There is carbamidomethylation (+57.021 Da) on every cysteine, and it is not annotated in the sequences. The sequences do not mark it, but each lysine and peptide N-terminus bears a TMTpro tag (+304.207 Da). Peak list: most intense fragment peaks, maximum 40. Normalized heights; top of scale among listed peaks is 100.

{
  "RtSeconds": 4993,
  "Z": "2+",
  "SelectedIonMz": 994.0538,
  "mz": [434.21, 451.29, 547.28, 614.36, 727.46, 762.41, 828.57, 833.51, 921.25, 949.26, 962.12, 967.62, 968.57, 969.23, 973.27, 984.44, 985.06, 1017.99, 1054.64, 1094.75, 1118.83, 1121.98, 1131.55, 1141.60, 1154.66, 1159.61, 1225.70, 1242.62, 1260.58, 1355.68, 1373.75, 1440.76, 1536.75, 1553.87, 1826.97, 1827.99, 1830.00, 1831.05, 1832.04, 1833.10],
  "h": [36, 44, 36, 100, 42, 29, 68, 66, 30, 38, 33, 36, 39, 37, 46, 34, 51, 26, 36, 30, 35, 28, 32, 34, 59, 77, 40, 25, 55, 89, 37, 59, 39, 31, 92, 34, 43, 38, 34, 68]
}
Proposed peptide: EISQAYYTIYK - confident, 99%
PTMs: only the fixed ones | Chemical formula: C81[13C]14H145N15[15N]4O26 | Calculated mass: 1986.0959 Da | Precursor mass error: -1.4 ppm | Matched intensity: 56% | Backbone bonds with an ion: 8 of 10 | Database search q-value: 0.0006 | Measured neutral mass: 1986.093 Da
Fragment matches: {"b1": 434.21, "y1": 451.29, "b2": 547.28, "y2": 614.36, "y3": 727.46, "b4": 762.41, "y4": 828.57, "b5": 833.51, "precursor-H2O++": 985.06, "b7-H2O": 1141.60, "y6": 1154.66, "b7": 1159.61, "y7": 1225.70, "b8-H2O": 1242.62, "b8": 1260.58, "b9-H2O": 1355.68, "b9": 1373.75, "y9": 1440.76, "b10": 1536.75, "y10": 1553.87}

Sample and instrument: Sample from Macaca mulatta. Sample conditions: run type: fraction series; material: seminal fluid; mixed conditions: pre-THC, moderate THC, heavy THC and post-discontinuation samples plus pooled reference. Protease used: trypsin. Instrument | Orbitrap Fusion. Fragment m/z values are accurate only to about 0.5.